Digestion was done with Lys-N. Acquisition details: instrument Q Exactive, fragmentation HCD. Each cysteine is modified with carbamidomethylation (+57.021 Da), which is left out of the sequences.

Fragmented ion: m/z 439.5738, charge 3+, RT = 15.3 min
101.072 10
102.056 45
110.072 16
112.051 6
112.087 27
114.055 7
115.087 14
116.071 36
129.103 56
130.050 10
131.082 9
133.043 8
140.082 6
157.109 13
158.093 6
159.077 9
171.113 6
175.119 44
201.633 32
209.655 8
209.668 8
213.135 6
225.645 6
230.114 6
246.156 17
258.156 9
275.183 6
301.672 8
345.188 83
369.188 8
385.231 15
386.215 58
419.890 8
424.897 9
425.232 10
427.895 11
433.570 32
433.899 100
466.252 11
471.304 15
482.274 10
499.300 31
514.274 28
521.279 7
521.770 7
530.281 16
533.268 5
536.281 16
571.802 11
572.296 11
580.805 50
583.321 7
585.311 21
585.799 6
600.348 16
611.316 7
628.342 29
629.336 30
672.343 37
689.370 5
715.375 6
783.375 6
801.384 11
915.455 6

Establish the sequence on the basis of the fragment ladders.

The uncharged mass of the precursor at m/z 439.5738 (3+) is 1315.700 Da.

The y ladder begins at 19.018 (water plus a proton) and is read from the C-terminus:
y1 175.119: +156.101 = R
y2 246.156: +71.037 = A
y ion 689.370: +443.214 = a gap of unknown composition
Remainder from the last y ion to MH+: 627.34 = a gap of unknown composition

Stepping through the b ions from the N-terminus, beginning from a proton (1.007):
b2 258.156: +257.149 = a gap that fits E + K, or R + T (order open)
b3 386.215: +128.059 = Q
b4 499.300: +113.085 = L/I
b5 628.342: +129.042 = E
b6 715.375: +87.033 = S
b8 915.455: +200.080 = a gap that fits A + E (order open)
Final b -> MH+ less water: 383.24 = a gap of unknown composition

Joining the ladders at b 915.455 and y 246.156: 156.10 = R

Combined: [257.149]QLES[200.080]RAR. These steps give only the mass of each gap. Read L as L or I.

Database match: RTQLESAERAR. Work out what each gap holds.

RT weighs 257.149, for the gap of 257.149.
AE weighs 200.080, for the gap of 200.080.
Peptide mass: 1315.696 Da (calculated).

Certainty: high
Ion assignments:
imm. Q	101.072
imm. E	102.056
imm. R-17	112.087
int(SA-28)	131.082
y1-18	157.109
y1-17	158.093
int(SA)	159.077
y1	175.119
y3^2+	201.633
int(TQ)	230.114
y2	246.156
b2	258.156
y5^2+	301.672
y6^2+	345.188
b3-17	369.188
y3-17	385.231
b3	386.215
precursor-18^3+	433.570
precursor-17^3+	433.899
y8^2+	466.252
a4	471.304
b4-17	482.274
b4	499.300
y4-17	514.274
y9-18^2+	521.279
y9-17^2+	521.770
y9^2+	530.281
b9^2+	536.281
b10^2+	571.802
y10-17^2+	572.296
y10^2+	580.805
y5-17	585.311
a5	600.348
b5-17	611.316
b5	628.342
y6-17	672.343
y6	689.370
b6	715.375
y7-17	801.384
b8	915.455